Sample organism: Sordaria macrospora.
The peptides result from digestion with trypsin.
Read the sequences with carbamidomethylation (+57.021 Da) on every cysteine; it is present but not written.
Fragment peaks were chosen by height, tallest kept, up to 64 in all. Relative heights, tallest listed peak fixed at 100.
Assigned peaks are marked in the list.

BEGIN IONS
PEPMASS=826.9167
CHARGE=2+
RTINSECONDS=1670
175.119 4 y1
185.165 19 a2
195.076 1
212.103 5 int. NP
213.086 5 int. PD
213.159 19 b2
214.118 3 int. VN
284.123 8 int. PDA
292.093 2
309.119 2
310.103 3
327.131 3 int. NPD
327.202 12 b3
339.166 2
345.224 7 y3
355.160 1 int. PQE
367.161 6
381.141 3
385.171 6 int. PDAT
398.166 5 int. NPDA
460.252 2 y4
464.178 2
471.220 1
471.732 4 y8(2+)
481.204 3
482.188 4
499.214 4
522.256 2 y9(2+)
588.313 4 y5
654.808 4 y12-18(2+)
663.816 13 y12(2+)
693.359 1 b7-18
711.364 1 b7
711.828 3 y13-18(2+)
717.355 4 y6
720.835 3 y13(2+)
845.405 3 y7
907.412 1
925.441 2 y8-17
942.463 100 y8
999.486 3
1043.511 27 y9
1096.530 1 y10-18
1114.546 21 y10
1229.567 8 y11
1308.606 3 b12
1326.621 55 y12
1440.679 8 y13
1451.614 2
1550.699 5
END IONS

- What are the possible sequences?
  IVNPDATPQEQDAVR 99%

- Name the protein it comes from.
  t-SNARE coiled-coil homology domain-containing protein (SMACR_07823, A0A8S8ZLB6), residues 193 to 207.

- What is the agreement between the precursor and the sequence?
  Error +1.4 ppm vs. calculated m/z 826.9156.

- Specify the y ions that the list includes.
  y1, y3, y4, y5, y6, y7, y8, y9, y10, y11, y12 and y13.

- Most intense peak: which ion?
  The peak at m/z 942.463 belongs to y8, i.e. the last 8 residues (PQEQDAVR), charge 1+.